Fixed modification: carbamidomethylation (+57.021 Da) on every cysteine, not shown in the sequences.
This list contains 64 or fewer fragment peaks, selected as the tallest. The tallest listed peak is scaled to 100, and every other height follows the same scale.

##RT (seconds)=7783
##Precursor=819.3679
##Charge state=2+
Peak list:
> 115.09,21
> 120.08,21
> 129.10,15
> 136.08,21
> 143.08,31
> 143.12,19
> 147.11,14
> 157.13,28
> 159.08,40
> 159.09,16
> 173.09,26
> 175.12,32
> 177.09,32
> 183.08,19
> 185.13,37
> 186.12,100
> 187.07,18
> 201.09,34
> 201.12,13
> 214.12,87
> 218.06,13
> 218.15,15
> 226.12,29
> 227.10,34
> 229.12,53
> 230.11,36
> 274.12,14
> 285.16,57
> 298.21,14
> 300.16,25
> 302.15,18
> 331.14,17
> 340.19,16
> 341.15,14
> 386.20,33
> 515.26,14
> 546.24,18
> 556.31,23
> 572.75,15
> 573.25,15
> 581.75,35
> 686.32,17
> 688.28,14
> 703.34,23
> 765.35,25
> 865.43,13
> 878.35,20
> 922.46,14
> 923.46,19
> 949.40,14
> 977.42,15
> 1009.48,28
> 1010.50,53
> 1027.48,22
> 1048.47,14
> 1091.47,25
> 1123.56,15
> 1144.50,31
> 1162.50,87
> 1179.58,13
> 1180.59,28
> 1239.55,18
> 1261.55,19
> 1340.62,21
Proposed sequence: NVATGLM(ox)SADDAVEAAS (high, 99%)
PTMs: oxidation on M7; Formula: C65H108N18O29S; Theoretical neutral mass: 1636.7250 Da; Bonds covered: 8 of 16; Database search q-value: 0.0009; Cleavage: one end was not made by the enzyme; Residues the ladder does not order: N1-V2, G5-L6, S8-D11, V13-A15, A16-S17
Peak assignments:
177.09: y2
214.12: b2
285.16: b3
386.20: b4
556.31: b6
703.34: b7
1091.47: b11
1162.50: b12
159.08: y2-H2O
230.11: y3-H2O
686.32: b7-NH3
1144.50: b12-H2O
186.12: a2
300.16: int AVE

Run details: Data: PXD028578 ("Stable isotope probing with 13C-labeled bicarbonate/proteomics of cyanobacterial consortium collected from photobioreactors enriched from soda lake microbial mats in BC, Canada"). Sample conditions: organism: cyanobacterial consortium (Candidatus Phormidium alkaliphilum with heterotrophic bacteria); material: cell pellet; treatment: 13C-bicarbonate (2% 13C); setting: stirred photobioreactor, 16:8 h light:dark. Digestion enzyme: trypsin. Instrument: Q Exactive, HCD.